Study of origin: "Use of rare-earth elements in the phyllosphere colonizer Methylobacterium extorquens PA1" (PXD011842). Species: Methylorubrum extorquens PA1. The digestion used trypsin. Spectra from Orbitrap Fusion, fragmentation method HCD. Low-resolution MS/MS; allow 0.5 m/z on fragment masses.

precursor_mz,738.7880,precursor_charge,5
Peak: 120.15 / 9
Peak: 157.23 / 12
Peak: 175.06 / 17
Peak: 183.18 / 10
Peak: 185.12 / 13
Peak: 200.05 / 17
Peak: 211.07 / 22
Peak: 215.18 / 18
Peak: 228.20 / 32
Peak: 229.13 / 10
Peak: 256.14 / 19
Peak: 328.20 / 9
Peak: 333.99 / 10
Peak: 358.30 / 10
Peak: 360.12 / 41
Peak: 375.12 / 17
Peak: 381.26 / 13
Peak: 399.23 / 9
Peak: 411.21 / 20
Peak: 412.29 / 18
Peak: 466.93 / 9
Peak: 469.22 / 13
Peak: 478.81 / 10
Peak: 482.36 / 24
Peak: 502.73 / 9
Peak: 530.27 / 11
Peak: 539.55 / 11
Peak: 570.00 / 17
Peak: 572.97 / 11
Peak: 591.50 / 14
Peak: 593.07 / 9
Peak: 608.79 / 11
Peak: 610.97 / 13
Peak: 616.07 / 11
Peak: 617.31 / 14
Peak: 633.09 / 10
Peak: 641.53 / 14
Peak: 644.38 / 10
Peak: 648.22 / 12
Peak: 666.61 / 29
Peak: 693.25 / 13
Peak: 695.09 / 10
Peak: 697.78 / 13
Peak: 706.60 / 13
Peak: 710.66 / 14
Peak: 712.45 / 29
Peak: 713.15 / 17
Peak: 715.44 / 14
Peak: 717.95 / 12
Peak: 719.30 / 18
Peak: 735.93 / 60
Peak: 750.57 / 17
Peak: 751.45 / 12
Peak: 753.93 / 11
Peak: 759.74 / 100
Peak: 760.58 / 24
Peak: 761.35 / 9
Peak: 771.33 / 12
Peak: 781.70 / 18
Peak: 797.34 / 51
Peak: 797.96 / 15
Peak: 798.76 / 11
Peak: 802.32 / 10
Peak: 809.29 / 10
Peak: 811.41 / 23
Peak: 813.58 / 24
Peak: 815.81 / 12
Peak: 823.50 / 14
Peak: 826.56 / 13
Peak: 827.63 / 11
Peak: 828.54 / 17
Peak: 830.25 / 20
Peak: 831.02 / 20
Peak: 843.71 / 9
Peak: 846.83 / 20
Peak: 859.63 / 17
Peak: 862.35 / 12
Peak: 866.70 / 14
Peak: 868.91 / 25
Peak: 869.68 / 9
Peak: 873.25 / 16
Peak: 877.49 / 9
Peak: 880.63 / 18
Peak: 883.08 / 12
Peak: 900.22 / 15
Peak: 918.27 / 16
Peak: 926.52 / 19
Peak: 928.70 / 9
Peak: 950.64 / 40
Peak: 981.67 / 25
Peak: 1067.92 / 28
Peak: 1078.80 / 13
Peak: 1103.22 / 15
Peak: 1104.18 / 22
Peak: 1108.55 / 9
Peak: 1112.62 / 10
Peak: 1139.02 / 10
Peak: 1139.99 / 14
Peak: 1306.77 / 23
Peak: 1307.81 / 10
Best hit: LNFPGDAQPFDVIAAGDEAAQKKPAPDIFALAVHR [0.99]
Chemical formula: C168H257N45O49
Calculated monoisotopic mass: 3688.9002 Da
Error: +0.9 ppm
Matched intensity: 26%
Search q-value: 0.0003
Peak labels: 120.15 = immonium F | 175.06 = y1 | 228.20 = b2 | 411.21 = y3 | 482.36 = y4 | 570.00 = y10²⁺ | 644.38 = b6 | 666.61 = y6 | 715.44 = b7 | 759.74 = y22³⁺ | 797.34 = y23³⁺ | 813.58 = y7 | 926.52 = y8 | 981.67 = y18²⁺ | 1103.22 = y21²⁺ | 1306.77 = y12 | 1307.81 = y12+i